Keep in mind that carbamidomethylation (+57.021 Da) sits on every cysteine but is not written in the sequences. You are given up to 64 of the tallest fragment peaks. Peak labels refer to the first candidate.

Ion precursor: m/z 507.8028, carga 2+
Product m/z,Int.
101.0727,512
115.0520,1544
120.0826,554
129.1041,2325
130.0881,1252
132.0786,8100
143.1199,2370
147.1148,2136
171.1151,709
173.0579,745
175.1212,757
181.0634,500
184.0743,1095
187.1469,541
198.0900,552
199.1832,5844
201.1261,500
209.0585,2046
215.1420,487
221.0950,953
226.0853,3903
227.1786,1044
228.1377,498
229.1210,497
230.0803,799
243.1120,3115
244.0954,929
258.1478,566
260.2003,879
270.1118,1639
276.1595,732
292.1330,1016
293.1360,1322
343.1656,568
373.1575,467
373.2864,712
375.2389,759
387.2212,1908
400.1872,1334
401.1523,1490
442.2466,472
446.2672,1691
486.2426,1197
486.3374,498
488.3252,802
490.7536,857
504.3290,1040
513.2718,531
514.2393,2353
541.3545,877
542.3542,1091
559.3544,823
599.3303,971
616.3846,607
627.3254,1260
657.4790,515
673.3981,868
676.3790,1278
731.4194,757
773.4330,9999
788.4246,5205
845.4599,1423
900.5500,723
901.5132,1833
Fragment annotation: y1-H2O = 129.1041, y1-NH3 = 130.0881, y1 = 147.1148, a2 = 199.1832, b2 = 227.1786, y2-H2O = 258.1478, y2 = 276.1595, int. IDN = 343.1656, int. DNIG = 400.1872, y4 = 446.2672, y5 = 559.3544, y6 = 673.3981, y7 = 788.4246, y8 = 901.5132
Top hit: IIDNIGIEK (confidence 99%)
Modifications: none; Molecular formula: C45H79N11O15; Monoisotopic mass: 1013.5757 Da; Intensity explained: 27%; Cleavages seen: 7 of 8; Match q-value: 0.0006; Protein match: Cof-type HAD-IIB family hydrolase (RAK27_02875, A0AAW9JQ36); Observed mass: 1013.591 Da; Order not shown by the fragments: G6-I7

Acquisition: Sample conditions: material: bacterial cells; medium: meat simulation medium; time: exponential growth phase. The proteins had been digested by trypsin. The peptide ions were fragmented by HCD; the mass spectrometer was Q Exactive HF-X.